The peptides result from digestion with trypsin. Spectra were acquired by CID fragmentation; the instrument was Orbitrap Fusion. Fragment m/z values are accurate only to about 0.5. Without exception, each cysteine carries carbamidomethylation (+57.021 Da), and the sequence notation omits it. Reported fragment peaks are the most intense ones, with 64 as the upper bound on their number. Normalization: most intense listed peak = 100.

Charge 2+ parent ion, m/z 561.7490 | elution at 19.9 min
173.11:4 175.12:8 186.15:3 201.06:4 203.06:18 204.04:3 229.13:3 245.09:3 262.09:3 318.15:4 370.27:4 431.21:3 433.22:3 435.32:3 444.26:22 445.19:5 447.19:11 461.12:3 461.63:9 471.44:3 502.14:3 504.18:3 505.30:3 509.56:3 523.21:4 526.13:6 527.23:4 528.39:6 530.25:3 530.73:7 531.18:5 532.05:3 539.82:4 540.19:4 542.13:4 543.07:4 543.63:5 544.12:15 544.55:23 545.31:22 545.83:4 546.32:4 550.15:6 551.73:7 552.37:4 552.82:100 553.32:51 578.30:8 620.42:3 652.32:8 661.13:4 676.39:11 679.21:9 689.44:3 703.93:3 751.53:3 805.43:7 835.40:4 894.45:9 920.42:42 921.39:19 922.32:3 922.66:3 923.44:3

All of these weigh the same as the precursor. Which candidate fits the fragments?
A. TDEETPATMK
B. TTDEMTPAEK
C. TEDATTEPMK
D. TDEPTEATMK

Option B.

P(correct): 99%
Peaks accounted for: 444.26 (y4), 545.31 (y5), 676.39 (y6), 805.43 (y7), 920.42 (y8), 203.06 (b2), 318.15 (b3), 447.19 (b4), 578.30 (b5), 679.21 (b6), 175.12 (a2), 552.82 (parent-H2O++), 445.19 (y4 iso1), 921.39 (y8 iso1)